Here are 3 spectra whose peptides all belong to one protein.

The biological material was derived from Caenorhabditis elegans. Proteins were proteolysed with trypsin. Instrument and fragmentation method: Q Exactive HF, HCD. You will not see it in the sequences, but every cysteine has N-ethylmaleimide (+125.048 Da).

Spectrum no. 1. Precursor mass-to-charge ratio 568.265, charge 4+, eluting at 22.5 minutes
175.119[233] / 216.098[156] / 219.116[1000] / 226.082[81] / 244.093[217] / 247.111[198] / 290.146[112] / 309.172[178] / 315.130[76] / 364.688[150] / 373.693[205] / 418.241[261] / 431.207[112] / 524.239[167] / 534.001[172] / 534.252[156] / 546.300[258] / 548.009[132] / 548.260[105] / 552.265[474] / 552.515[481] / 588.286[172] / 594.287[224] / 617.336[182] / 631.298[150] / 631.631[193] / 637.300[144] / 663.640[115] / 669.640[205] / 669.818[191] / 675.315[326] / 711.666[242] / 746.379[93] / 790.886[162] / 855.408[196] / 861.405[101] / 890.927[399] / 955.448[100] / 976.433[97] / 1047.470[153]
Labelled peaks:
175.12	y1 +R
290.15	y2 +D
418.24	y3 +K
546.30	y4 +Q
617.34	y5 +A
309.17	y5++
746.38	y6 +E
373.69	y6++
861.41	y7 +D
431.21	y7++
976.43	y8 +D
1047.47	y9 +A
524.24	y9++
588.29	y10++ +K
669.82	y11++ +Y
790.89	y12++ +K[+114.0429]
855.41	y13++ +E
890.93	y14++ +A
594.29	y14+++
955.45	y15++ +E
637.30	y15+++
675.32	y16+++ +N
247.11	b2 +M[+15.9949]V
364.69	y6-H2O++
219.12	a2
552.27	parent-CH4SO++++
216.10	NE-CO internal
226.08	NE-H2O internal
244.09	NE internal
315.13	NEA internal
552.52	parent-CH4SO++++ isotope
Possible sequences: {"M[+15.9949]VNEAEK[+114.0429]YKADDEAQKDR": 0.99}

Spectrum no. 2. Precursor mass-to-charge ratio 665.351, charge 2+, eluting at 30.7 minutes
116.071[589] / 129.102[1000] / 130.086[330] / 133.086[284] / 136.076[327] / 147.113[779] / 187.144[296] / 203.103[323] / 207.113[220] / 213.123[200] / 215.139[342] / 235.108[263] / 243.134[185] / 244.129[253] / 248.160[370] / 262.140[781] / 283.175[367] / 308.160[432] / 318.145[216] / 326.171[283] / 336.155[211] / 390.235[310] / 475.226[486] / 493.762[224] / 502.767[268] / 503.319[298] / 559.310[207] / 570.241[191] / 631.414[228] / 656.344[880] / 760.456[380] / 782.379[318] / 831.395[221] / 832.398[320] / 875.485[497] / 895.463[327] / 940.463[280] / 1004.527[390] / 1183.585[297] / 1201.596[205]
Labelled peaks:
147.11	y1 +K
262.14	y2 +D
390.24	y3 +K
503.32	y4 +L
631.41	y5 +K
760.46	y6 +E
875.49	y7 +D
1004.53	y8 +E
502.77	y8++
559.31	y9++ +I
326.17	b3 +[-17.0265]-QTI
570.24	b5 +ED
940.46	b8 +EKL
1183.59	b10 +KD
129.10	y1-H2O
130.09	y1-NH3
244.13	y2-H2O
493.76	y8-H2O++
308.16	b3-H2O
656.34	parent-H2O++
187.14	TI-CO internal
215.14	TI internal
243.13	IE internal
Possible sequences: {"[-17.0265]-QTIEDEKLKDK": 0.99}

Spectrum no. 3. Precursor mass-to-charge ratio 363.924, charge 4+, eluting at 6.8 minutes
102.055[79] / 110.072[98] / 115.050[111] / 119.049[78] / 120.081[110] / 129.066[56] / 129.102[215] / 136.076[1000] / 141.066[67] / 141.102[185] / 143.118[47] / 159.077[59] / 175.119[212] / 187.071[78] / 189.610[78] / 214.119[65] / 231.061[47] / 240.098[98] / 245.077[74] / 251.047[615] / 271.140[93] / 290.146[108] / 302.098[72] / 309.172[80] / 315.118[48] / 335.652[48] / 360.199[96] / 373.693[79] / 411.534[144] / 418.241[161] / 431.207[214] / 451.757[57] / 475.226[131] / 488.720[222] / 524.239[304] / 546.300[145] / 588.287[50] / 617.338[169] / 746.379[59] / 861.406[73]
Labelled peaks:
175.12	y1 +R
290.15	y2 +D
418.24	y3 +K
546.30	y4 +Q
617.34	y5 +A
309.17	y5++
746.38	y6 +E
373.69	y6++
861.41	y7 +D
431.21	y7++
488.72	y8++ +D
524.24	y9++ +A
159.08	AD-CO internal
187.07	AD internal
231.06	DD internal
245.08	DE internal
302.10	ADD internal
102.06	immonium E
136.08	immonium Y
Possible sequences: {"YK[+114.0429]ADDEAQKDR": 0.99}

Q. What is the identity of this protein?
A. Heat shock protein hsp-1 (hsp-1, P09446).

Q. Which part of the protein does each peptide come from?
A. MVNEAEKYKADDEAQKDR (519-536), YKADDEAQKDR (526-536), QTIEDEKLKDK (552-562).

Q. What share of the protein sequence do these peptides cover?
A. Coverage: 29 of 640 residues, 5%.